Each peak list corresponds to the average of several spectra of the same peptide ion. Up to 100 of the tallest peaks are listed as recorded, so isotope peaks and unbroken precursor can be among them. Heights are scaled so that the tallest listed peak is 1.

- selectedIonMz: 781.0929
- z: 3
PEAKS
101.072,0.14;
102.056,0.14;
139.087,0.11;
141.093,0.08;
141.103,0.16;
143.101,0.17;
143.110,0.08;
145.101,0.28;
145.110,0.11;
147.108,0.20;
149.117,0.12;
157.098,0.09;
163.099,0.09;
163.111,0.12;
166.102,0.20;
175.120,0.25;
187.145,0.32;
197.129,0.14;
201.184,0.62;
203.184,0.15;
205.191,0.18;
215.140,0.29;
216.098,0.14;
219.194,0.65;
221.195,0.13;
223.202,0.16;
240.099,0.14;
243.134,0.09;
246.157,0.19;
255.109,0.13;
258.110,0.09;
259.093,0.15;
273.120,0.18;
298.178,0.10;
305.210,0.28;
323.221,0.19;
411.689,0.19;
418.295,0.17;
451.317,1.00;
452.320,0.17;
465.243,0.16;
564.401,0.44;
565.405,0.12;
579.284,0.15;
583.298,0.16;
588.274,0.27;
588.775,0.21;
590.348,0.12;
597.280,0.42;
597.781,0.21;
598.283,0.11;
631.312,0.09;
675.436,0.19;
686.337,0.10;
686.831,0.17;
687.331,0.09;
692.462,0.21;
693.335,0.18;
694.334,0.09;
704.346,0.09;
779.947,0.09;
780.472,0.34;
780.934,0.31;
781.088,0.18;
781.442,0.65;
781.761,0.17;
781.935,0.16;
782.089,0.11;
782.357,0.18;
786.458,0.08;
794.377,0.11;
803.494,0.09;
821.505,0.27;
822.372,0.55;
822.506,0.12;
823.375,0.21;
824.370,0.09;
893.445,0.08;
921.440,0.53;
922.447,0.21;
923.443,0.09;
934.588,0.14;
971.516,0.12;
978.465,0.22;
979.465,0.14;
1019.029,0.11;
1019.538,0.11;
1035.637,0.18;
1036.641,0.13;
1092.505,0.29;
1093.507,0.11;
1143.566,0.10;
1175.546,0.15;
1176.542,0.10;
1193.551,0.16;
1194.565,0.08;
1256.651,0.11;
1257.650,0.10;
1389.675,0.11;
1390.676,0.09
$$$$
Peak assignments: 101.072 [immonium Q] | 102.056 [immonium E] | 255.109 [GNT-H2O internal] | 273.120 [GNT internal] | 305.210 [tag ion] | 451.317 [y1] | 452.320 [y1 isotope] | 465.243 [b1] | 564.401 [y2] | 565.405 [y2 isotope] | 579.284 [b2] | 675.436 [y3-NH3] | 692.462 [y3] | 693.335 [b3] | 694.334 [b3 isotope] | 781.088 [p 3+] | 794.377 [a4] | 803.494 [y4-H2O] | 821.505 [y4] | 822.372 [b4] | 822.506 [y4 isotope] | 823.375 [b4 isotope] | 824.370 [b4 2nd isotope] | 893.445 [a5] | 921.440 [b5] | 922.447 [b5 isotope] | 923.443 [b5 2nd isotope] | 934.588 [y5] | 978.465 [b6] | 979.465 [b6 isotope] | 1035.637 [y6] | 1036.641 [y6 isotope] | 1092.505 [b7] | 1093.507 [b7 isotope] | 1175.546 [b8-H2O] | 1176.542 [b8-H2O isotope] | 1193.551 [b8] | 1194.565 [b8 isotope] | 1389.675 [b10-H2O] | 1390.676 [b10-H2O isotope]
Rank 1: (itraq8)-C(cam)NNEVGNTLTLEQLK(itraq8)
ID confidence: 99%
Elemental formula: C85[13C]14H169N27[15N]2O33S | Theoretical neutral mass: 2340.2569 Da | Share of listed intensity explained: 42% | Backbone bonds with an ion: 14 of 14 | Source protein: NAD-dependent dihydropyrimidine dehydrogenase subunit PreT (preT, P76440) | Residues: 193-207 | Species: Escherichia coli

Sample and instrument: Taxonomy: Escherichia coli. Which fragmentation method? HCD.